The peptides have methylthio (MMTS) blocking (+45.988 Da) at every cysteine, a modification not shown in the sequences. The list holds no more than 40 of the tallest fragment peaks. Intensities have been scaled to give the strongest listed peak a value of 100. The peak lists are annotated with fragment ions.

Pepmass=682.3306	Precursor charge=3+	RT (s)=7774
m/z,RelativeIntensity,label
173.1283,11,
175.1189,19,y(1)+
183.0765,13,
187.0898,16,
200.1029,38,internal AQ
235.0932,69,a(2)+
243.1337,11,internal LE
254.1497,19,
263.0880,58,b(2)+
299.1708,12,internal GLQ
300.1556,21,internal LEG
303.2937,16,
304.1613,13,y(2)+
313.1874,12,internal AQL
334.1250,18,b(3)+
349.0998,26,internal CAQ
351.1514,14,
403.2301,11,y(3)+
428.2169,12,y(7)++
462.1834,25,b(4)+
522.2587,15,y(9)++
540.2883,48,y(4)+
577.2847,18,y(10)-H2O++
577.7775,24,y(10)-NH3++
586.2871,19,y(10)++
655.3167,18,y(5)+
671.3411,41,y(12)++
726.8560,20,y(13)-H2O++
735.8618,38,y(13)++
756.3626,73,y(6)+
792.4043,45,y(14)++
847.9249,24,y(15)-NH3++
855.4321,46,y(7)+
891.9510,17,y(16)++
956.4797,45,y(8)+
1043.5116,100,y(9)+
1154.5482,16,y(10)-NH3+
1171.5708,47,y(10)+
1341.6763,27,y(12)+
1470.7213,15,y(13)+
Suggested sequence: LCAQLEGLQSTVTDHVER
Conf.: 0.99
Formula: C84H141N25O30S2
Bonds covered: 15 of 17
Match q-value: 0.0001
From protein: Enhancer of mRNA-decapping protein 4 (Edc4, Q3UJB9)

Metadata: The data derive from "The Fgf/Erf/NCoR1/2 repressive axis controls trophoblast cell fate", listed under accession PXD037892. The sample was taken from Mus musculus. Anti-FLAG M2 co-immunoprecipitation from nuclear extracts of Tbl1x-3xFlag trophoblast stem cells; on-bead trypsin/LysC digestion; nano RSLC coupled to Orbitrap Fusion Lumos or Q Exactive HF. Conditions of this sample: strain: TSGFP trophoblast stem cell line; material: trophoblast stem cells; genotype: Tbl1x-3xFlag overexpression; treatment: PD0325901; dose: 3 µM; extract: anti-FLAG co-immunoprecipitation of nuclear extract, on-bead digest; method: Q Exactive HF. Enzyme: trypsin. Fragmentation technique: HCD.